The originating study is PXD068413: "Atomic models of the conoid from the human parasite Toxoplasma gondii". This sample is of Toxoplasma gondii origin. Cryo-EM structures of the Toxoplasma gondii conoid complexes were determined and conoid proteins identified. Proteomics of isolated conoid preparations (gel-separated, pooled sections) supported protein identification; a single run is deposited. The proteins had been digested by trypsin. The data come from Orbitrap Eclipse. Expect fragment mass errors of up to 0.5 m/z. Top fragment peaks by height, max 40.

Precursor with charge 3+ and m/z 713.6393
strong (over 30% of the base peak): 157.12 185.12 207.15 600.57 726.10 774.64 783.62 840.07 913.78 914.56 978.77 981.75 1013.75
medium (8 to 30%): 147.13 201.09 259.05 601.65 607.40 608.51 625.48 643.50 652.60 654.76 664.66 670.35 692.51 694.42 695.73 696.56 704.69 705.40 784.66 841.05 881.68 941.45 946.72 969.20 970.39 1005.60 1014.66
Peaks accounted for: y14^2 = 840.07, y13^2 = 783.62, y17^2 = 1013.75, y15^2 = 913.78, a2 = 157.12, y12^2 = 726.10, b2 = 185.12, y5 = 607.40, y16^3 or y11-H2O^2 = 652.60, y1 = 147.13, y8 = 941.45, y6 = 694.42, b11^2 = 643.50
Interpretation: IAEM(ox)LDEQDHSC(cam)SPFTDK [99%]
Modifications: oxidation on M4 and carbamidomethylation on C12 | Monoisotopic mass: 2137.8932 Da | Precursor mass error: +1.3 ppm | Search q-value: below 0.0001 | Order not fixed by the main ion series: E7-H10, P14-D17